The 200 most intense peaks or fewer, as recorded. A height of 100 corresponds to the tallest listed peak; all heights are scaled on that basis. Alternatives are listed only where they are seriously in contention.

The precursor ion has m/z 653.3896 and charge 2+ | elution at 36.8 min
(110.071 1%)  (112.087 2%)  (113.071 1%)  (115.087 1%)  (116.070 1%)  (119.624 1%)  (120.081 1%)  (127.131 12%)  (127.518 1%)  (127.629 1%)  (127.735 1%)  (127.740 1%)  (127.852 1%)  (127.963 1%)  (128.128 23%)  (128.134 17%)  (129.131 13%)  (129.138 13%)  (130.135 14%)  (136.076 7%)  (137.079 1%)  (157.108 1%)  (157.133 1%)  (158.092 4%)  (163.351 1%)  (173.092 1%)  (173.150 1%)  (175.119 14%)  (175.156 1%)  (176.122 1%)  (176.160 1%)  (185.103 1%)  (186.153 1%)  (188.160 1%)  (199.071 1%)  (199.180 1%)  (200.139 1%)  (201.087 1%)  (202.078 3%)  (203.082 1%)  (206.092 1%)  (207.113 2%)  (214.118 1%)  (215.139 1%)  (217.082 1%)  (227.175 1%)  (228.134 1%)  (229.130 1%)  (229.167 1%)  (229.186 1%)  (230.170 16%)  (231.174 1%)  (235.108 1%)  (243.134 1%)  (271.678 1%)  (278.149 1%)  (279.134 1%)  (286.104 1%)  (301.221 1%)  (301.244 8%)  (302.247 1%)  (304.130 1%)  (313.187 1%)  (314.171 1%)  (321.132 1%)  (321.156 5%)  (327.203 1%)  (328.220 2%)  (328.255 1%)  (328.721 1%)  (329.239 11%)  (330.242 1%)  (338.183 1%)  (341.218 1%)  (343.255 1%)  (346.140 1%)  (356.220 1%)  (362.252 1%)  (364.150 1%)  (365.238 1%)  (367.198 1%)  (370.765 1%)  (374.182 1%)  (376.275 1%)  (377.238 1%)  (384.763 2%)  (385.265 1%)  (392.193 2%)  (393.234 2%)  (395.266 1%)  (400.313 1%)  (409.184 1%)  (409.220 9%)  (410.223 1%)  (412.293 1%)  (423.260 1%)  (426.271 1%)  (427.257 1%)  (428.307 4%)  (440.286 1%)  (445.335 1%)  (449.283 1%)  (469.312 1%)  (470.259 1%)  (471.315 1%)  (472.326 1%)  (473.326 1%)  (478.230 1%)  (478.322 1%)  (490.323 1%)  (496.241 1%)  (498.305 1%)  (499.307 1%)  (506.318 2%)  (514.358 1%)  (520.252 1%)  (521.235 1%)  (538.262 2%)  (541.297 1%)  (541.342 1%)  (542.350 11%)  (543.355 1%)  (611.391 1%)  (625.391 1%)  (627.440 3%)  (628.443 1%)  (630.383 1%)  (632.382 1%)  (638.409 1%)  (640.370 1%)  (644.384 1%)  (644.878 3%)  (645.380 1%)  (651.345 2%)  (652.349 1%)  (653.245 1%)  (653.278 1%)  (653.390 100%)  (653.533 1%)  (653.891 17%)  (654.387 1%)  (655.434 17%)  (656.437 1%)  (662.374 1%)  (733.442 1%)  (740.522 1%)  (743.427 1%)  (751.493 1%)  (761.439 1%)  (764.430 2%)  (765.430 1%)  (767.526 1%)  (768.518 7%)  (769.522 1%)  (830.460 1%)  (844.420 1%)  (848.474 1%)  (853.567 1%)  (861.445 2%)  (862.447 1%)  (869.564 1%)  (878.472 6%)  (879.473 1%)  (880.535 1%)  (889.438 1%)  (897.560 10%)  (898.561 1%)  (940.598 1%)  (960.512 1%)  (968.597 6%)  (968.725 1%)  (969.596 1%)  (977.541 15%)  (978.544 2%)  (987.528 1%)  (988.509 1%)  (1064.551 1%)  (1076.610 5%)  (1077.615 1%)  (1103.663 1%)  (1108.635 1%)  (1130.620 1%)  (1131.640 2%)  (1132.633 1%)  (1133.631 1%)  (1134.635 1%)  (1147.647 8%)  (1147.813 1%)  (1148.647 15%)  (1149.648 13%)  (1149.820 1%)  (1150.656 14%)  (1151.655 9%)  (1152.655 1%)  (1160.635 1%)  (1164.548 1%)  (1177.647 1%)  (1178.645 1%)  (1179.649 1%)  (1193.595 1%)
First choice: [TMT6plex]-VVNLIEAYR
Est. probability: 99%
Mods: a TMT 6/10/11-plex tag on the N-terminus | Formula: C57[13C]4H101N14[15N]O16 | Monoisotopic mass: 1304.7655 Da | Share of listed intensity explained: 78% | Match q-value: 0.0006 | Stretches of unproven order: none
Identified fragments: 112.087: Imm-R-NH3 | 127.131: reporter | 128.128: reporter | 128.134: reporter | 129.131: reporter | 129.138: reporter | 130.135: reporter | 136.076: Imm-Y | 137.079: Imm-Y 13C | 157.108: y1-H2O | 158.092: y1-NH3 | 173.092: int EA-CO | 175.119: y1 | 176.122: y1 13C | 199.180: int LI-CO | 200.139: int NL-CO | 201.087: int EA | 207.113: int AY-CO | 214.118: int VN | 215.139: int IE-CO | 227.175: int LI | 228.134: int NL | 230.170: tag ion | 231.174: tag ion 13C | 235.108: int AY | 243.134: int IE | 301.244: a1 | 302.247: a1 13C | 314.171: int IEA | 321.156: y2-NH3 | 327.203: int VNL | 329.239: b1 | 330.242: b1 13C | 338.183: y2 | 341.218: int NLI | 346.140: int EAY-H2O | 356.220: int LIE | 364.150: int EAY | 392.193: y3-NH3 | 400.313: a2 | 409.220: y3 | 410.223: y3 13C | 427.257: int LIEA | 428.307: b2 | 440.286: int VNLI | 470.259: int NLIE | 514.358: a3 | 520.252: y4-H2O | 521.235: y4-NH3 | 538.262: y4 | 542.350: b3 | 543.355: b3 13C | 627.440: a4 | 628.443: a4 13C | 638.409: b4-NH3 | 644.384: prec-H2O^2 | 644.878: prec-NH3^2 | 645.380: prec-NH3^2 13C | 651.345: y5 | 652.349: y5 13C | 653.390: prec^2 | 653.891: prec^2 13C | 654.387: prec^2 13C2 | 655.434: b4 | 656.437: b4 13C | 740.522: a5 | 751.493: b5-NH3 | 764.430: y6 | 765.430: y6 13C | 768.518: b5 | 769.522: b5 13C | 861.445: y7-NH3 | 862.447: y7-NH3 13C | 869.564: a6 | 878.472: y7 | 879.473: y7 13C | 880.535: b6-NH3 | 897.560: b6 | 898.561: b6 13C | 940.598: a7 | 960.512: y8-NH3 | 968.597: b7 | 969.596: b7 13C | 977.541: y8 | 978.544: y8 13C

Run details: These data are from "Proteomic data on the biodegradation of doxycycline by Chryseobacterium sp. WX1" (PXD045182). Organism(s): Chryseobacterium sp. P567. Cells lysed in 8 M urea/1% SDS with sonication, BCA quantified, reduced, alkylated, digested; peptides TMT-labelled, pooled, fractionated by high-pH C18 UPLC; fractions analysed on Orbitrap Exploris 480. Experimental condition: strain: WX1; material: cells; time: 24 h; medium: doxycycline degradation medium. Cleaved with trypsin. Measured on Orbitrap Exploris 480 (HCD).